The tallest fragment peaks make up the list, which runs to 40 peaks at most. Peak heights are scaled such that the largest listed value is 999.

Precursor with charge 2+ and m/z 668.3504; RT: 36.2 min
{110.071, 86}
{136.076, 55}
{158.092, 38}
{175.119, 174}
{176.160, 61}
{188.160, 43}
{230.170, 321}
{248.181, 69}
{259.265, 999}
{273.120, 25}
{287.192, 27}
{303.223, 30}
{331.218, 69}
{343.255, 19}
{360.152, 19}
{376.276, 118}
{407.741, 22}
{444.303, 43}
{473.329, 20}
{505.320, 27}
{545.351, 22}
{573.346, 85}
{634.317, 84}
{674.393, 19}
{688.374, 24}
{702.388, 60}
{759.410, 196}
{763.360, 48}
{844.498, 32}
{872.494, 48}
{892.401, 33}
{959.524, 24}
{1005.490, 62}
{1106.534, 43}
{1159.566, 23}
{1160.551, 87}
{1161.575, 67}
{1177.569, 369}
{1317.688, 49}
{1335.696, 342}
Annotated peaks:
- 175.119: y1
- 634.317: y6
- 763.360: y7
- 892.401: y8
- 1005.490: y9
- 331.218: b1
- 444.303: b2
- 573.346: b3
- 702.388: b4
- 759.410: b5
- 872.494: b6
- 959.524: b7
- 1161.575: b9
- 158.092: y1-NH3
- 273.120: y2-NH3
- 360.152: y3-NH3
- 303.223: a1
- 545.351: a3
- 674.393: a4
- 844.498: a6
- 1335.696: precursor
- 230.170: intact tag
Sequences that fit:
1) (+229.16)-TLEEGLSSDR - 99%
Mods: a TMT 6/10/11-plex tag on the N-terminus; Chemical formula: C52[13C]4H95N14[15N]O22; Error: -1.4 ppm; Intensity explained: 46%; Bond coverage: 8 of 9; Protein: Homoserine dehydrogenase (hom, P19582); Observed mass: 1334.686 Da; Order not fixed by the main ion series: S8-D9

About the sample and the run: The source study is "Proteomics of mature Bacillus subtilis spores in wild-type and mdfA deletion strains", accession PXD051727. Species sampled: Bacillus subtilis PY79. The sample: strain: PY79; material: mature spores; extract: high pH reversed-phase peptide fraction; fraction: 2. Digest: trypsin. The mass spectrometer used for acquisition was Orbitrap Fusion.